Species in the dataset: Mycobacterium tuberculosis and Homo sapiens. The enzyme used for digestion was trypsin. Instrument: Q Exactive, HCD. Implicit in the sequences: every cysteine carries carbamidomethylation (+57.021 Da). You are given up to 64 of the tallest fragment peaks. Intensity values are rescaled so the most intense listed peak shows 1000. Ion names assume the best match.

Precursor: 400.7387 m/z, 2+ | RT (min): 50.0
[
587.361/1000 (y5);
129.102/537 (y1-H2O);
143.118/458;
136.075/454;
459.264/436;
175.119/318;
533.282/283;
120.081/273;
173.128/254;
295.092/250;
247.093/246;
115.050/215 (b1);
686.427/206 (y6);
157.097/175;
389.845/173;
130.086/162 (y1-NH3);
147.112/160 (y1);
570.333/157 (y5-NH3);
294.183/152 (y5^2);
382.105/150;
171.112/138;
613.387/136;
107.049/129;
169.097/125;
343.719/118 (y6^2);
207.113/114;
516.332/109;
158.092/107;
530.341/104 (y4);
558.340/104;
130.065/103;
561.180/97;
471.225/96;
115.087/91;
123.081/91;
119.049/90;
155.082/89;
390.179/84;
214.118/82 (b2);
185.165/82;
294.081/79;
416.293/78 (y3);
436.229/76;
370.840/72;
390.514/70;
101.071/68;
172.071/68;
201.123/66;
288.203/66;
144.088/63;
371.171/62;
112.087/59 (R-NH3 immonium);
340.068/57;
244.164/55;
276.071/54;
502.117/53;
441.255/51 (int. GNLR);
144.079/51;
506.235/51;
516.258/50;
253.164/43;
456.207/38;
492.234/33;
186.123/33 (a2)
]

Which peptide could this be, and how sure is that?
[Carbamyl]-AVGNLRK 85% / another sequence or form 15%

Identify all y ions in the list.
y1, y3, y4, y5 and y6.

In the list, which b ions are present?
b1 and b2.

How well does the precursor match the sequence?
The computed m/z is 400.7405; the error is therefore -4.5 ppm.

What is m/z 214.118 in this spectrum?
The signal at m/z 214.118 is annotated b2: the first 2 residues (AV), charge 1+.